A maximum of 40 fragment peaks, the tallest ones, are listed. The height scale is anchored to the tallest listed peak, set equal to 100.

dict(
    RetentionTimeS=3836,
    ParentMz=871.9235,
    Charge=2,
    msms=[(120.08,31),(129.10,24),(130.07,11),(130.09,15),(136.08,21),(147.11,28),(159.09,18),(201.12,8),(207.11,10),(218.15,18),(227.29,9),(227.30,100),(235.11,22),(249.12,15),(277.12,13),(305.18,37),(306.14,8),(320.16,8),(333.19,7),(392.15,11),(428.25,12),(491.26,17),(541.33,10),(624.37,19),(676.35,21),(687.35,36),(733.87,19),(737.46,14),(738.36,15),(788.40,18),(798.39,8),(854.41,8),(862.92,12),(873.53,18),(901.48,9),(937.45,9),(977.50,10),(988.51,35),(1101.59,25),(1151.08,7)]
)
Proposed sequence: FEDESFDRLLWSAK
Match confidence: confident, 99%
Formula: C80H115N19O25
Theoretical neutral mass: 1741.8312 Da
Matched intensity: 42%
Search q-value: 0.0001
From protein: MAM domain-containing protein 2 (MAMDC2, Q7Z304)
Species: Homo sapiens
Measured neutral mass: 1741.832 Da
Stretches of unproven order: E4-D7, R8-L10
Annotation: 147.11: y1, 218.15: y2, 305.18: y3, 491.26: y4, 873.53: y7, 676.35: y11(2+), 733.87: y12(2+), 798.39: y13(2+), 277.12: b2, 392.15: b3, 129.10: y1-H2O, 130.09: y1-NH3, 201.12: y2-NH3, 249.12: a2, 862.92: p-H2O(2+), 120.08: Imm-F, 159.09: Imm-W

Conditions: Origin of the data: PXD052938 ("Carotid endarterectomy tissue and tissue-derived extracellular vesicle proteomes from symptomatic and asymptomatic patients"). The sample under study is from Homo sapiens. Carotid endarterectomy specimens from symptomatic and asymptomatic patients were dissected into the maximally diseased plaque zone and adjacent marginal zones. Extracellular vesicles were isolated from each region and profiled by label-free proteomics alongside a subset of intact tissues. The aim is to see how the plaque vesicle proteome differs by symptom status and tissue region. For digestion, trypsin was used. Instrument: Orbitrap Exploris 480; fragmentation: HCD.